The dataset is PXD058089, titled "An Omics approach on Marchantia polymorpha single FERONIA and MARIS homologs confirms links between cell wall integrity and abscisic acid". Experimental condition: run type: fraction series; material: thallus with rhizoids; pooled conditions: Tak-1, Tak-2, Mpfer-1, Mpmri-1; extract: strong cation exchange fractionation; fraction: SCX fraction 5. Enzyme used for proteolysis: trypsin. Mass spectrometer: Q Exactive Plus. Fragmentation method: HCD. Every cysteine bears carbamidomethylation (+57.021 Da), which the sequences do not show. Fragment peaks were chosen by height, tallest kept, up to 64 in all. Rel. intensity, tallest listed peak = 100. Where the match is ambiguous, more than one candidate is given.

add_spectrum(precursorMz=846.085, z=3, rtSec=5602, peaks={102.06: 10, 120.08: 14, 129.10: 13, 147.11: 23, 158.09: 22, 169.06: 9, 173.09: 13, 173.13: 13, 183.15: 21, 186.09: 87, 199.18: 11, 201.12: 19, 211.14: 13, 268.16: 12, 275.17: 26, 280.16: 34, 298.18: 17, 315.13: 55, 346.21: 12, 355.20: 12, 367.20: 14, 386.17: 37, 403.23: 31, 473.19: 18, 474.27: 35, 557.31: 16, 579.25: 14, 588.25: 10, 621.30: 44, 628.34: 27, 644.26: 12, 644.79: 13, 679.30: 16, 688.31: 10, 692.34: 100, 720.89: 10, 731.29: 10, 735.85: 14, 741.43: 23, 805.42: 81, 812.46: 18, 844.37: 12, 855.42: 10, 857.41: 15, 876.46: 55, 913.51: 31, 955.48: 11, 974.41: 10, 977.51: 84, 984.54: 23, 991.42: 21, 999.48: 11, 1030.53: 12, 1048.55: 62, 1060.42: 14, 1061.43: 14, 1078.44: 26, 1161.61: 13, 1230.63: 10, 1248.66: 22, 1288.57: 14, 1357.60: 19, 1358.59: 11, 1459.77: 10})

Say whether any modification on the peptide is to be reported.
Yep: oxidation on M10 and oxidation on M21.

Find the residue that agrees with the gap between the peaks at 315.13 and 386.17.
With a residue mass of 71.04, alanine (A) matches the gap of 71.04.

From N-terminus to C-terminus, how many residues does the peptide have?
Residue count: 27.

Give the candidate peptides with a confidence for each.
NAEASGNSLM(+15.99)SPISIATALAM(+15.99)AGAGAK
Chance of being right: 99%
Not ruled out: none

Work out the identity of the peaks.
{"y8": 692.34, "b2": 186.09, "y11": 977.51, "y9": 805.42, "y12": 1048.55, "y10": 876.46, "b3": 315.13, "y7": 621.30, "b4": 386.17, "y6": 474.27, "int. SPI-H2O": 280.16, "y5": 403.23, "y11-CH4SO": 913.51, "y8-CH4SO": 628.34, "b11": 1078.44, "y3": 275.17, "y12-CH4SO": 984.54, "y1": 147.11, "y9-CH4SO": 741.43, "y14": 1248.66, "a2": 158.09, "b10": 991.42, "int. PI-CO": 183.15, "b14-H2O": 1357.60, "y2-NH3": 201.12, "b5": 473.19, "y10-CH4SO": 812.46, "int. SPI": 298.18, "y7-CH4SO": 557.31, "b11-H2O M+1": 1061.43, "b13": 1288.57, "b11-H2O": 1060.42, "int. AT": 173.09, "int. PI": 211.14, "y1-H2O": 129.10, "y12-H2O": 1030.53, "y4": 346.21, "b7": 644.26, "b9": 844.37, "b14-NH3": 1358.59, "b8": 731.29, "imm E": 102.06, "y16-H2O++": 720.89, "b2-NH3": 169.06}

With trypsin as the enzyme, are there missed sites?
No.

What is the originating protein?
Serpin domain-containing protein (AXG93_4461s1320, A0A176WRI7), residues 25 to 51; it is shared, with other genes numbering 1.

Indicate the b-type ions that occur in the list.
b2, b3, b4, b5, b7, b8, b9, b10, b11 and b13.